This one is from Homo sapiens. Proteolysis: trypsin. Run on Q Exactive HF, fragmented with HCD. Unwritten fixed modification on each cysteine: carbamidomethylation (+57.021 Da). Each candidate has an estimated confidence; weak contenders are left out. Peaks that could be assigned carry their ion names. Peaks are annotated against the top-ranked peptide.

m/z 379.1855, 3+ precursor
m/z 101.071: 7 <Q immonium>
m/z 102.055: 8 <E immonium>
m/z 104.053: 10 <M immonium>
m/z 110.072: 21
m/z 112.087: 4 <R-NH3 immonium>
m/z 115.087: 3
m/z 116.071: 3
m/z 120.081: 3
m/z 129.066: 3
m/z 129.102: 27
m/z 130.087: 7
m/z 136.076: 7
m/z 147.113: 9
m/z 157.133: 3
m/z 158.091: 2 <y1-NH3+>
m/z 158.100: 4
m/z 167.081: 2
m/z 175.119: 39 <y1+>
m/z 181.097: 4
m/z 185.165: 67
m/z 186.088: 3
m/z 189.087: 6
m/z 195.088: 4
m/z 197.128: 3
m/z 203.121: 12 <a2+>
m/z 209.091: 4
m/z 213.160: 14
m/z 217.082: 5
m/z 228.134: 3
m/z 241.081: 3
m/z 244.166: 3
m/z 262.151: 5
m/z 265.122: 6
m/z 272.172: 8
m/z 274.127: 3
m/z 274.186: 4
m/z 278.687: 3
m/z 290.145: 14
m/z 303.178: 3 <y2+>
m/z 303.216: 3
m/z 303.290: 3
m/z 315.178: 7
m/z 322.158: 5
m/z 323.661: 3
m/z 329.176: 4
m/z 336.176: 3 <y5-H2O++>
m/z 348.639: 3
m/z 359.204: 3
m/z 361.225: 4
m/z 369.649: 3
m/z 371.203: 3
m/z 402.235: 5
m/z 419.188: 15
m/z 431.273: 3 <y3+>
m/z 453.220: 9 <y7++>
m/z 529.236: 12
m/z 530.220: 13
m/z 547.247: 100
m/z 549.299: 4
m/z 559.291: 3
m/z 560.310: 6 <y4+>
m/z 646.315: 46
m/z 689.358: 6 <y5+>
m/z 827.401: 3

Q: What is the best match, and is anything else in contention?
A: MVSEEEKQR (prob. 99%)

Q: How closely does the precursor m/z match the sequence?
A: With a calculated m/z of 379.1853, the error comes to +0.7 ppm.